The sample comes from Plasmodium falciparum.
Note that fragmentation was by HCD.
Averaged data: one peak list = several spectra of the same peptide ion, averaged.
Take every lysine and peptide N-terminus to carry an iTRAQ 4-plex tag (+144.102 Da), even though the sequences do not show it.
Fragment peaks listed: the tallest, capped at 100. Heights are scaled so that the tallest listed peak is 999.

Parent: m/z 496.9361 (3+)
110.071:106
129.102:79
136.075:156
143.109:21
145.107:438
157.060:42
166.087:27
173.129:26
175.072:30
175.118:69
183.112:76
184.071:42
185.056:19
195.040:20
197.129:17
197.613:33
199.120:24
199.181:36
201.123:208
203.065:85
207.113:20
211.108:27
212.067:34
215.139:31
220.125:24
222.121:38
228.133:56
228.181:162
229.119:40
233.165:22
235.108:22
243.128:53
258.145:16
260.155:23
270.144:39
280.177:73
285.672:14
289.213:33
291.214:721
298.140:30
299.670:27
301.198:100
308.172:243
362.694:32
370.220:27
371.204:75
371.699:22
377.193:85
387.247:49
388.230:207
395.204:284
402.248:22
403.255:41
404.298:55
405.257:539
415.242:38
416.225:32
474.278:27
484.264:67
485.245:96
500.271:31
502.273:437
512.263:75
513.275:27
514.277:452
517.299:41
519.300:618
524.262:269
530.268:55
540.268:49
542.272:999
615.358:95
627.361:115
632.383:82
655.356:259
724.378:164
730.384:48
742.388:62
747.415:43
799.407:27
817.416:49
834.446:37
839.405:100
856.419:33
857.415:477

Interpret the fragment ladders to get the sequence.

The 3+ precursor ion, m/z 496.9361, has neutral mass 1487.786 Da.

y series | from C-terminus | start H2O + H+ (19.018):
y1 291.214: +272.196 = K(+144.10)
y2 405.257: +114.043 = N
y3 519.300: +114.043 = N
y4 632.383: +113.083 = L/I
y5 747.415: +115.032 = D
y6 834.446: +87.031 = S
Subtracting the last y ion from MH+: 654.35 = a gap, not read here

Beginning at a proton (1.007), read the b ions from the N-terminus:
b1 308.172: +307.165 = Y with the terminal +144.10
b2 395.204: +87.032 = S
b3 542.272: +147.068 = F
b4 655.356: +113.084 = L/I
b5 742.388: +87.032 = S
b6 857.415: +115.027 = D

Assigned peptide YSFLSDLNNK, theoretical mass 1487.786 Da. Telling L from I takes more than these masses.

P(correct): 99%
Peak annotations: b3 at 542.272; y1 at 291.214; y3 at 519.300; y2 at 405.257; b6 at 857.415; a3 at 514.277; tag ion at 145.107; y3-17 at 502.273; b2 at 395.204; b3-18 at 524.262; b4 at 655.356; b1 at 308.172; LS internal at 201.123; y2-17 at 388.230; b5-18 at 724.378; imm Y at 136.075; a4 at 627.361; b6-18 at 839.405; y4-17 at 615.358; b2-18 at 377.193; SD internal at 203.065; y4 at 632.383; LS-18 internal at 183.112; a1 at 280.177; b5 at 742.388; LN internal at 228.133; y6-17 at 817.416; y2-18 at 387.247; y5-17 at 730.384; y5 at 747.415; DL internal at 229.119; y6 at 834.446; SD-28 internal at 175.072; LS-28 internal at 173.129; y3^2+ at 260.155; SF internal at 235.108; SF-28 internal at 207.113; SD-18 internal at 185.056